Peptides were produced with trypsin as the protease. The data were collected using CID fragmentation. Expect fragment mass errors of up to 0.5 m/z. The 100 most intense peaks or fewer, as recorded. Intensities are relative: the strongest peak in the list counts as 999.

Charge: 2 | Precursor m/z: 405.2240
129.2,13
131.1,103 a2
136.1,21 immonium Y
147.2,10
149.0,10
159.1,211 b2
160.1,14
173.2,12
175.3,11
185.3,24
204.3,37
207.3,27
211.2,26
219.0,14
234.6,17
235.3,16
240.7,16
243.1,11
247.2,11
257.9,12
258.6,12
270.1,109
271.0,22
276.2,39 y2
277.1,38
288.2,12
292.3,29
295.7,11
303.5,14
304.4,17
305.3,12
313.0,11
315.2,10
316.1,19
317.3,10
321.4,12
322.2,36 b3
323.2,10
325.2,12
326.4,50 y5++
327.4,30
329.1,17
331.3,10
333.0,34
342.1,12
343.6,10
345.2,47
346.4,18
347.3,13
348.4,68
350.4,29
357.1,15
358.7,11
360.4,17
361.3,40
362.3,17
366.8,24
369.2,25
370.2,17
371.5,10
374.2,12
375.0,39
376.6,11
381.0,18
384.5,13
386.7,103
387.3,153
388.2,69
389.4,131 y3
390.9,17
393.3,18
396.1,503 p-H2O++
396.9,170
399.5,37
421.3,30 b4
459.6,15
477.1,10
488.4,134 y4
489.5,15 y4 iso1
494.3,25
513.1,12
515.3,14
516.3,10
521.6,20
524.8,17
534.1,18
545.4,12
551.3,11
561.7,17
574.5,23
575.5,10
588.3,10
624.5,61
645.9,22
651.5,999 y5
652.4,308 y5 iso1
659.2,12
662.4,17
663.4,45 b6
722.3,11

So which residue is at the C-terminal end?
K, lysine.

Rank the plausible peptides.
SAYVLEK, 0.98

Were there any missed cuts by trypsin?
No missed cleavages.